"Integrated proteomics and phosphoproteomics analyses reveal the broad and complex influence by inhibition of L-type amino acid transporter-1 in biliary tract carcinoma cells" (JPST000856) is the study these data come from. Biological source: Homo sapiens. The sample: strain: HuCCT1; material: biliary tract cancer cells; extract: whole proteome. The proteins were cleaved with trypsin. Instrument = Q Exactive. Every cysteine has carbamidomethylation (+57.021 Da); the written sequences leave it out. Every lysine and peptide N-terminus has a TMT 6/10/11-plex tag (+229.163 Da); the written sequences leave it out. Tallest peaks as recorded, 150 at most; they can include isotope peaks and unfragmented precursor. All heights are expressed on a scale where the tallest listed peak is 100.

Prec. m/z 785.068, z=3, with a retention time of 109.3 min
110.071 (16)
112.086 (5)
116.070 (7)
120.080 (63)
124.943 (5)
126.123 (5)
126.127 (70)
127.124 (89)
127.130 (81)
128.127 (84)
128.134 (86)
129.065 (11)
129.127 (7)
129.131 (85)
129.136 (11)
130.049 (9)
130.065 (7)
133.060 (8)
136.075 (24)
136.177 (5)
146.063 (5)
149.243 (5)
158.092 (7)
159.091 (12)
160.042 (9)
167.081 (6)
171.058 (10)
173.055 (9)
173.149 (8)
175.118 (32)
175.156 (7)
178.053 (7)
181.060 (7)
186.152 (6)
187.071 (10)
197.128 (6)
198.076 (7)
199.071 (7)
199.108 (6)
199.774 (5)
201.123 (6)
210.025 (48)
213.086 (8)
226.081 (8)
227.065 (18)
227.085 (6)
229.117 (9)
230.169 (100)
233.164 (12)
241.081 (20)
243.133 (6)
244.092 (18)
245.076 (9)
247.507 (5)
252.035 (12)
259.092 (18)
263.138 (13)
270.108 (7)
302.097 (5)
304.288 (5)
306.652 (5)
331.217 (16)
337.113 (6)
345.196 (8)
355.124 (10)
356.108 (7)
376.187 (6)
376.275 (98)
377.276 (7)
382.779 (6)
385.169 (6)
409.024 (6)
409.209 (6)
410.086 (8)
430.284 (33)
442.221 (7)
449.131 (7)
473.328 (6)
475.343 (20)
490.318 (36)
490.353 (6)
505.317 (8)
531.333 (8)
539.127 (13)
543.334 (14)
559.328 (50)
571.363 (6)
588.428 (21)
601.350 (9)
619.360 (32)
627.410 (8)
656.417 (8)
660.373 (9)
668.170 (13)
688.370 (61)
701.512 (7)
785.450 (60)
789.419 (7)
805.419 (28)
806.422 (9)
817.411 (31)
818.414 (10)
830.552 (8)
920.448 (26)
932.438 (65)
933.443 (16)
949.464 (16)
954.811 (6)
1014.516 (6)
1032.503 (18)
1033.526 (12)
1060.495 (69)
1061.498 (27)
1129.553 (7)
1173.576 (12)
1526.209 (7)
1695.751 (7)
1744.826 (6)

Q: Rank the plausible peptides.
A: {"TVEEEDQIFLDGQ[Deamidated]ENK": "98%"}

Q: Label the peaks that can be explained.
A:
y1: 376.275
y2: 490.318
y3: 619.360
y5: 805.419
y6: 920.448
y7: 1033.526
b1: 331.217
b2: 430.284
b3: 559.328
b4: 688.370
b5: 817.411
b6: 932.438
b7: 1060.495
b8: 1173.576
y3-H2O: 601.350
a3: 531.333
a4: 660.373
a5: 789.419
a7: 1032.503
internal DG: 173.055
internal GQ[Deamidated]: 187.071
internal VE-CO: 201.123
internal ED-H2O: 227.065
internal VE: 229.117
internal EE-H2O: 241.081
internal DQ: 244.092
internal ED: 245.076
internal EE: 259.092
internal DGQ[Deamidated]: 302.097
internal FLD: 376.187
immonium F: 120.080
tag ion: 230.169
tag reporter: 126.123
tag reporter: 126.127
tag reporter: 127.124
tag reporter: 127.130
tag reporter: 128.127
tag reporter: 128.134
tag reporter: 129.127
tag reporter: 129.131
tag reporter: 129.136
y1 13C: 377.276
y5 13C: 806.422
b5 13C: 818.414
b6 13C: 933.443
b7 13C: 1061.498

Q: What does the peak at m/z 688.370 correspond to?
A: Ion b4 is the peak at m/z 688.370: the first 4 residues (TVEE), charge 1+.

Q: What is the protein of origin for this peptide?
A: Nuclear envelope pore membrane protein POM 121 (POM121, Q96HA1), residues 324 to 339; the same sequence is also encoded elsewhere (other genes: 2).

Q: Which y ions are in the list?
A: y1, y2, y3, y5, y6 and y7.

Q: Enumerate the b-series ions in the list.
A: b1, b2, b3, b4, b5, b6, b7 and b8.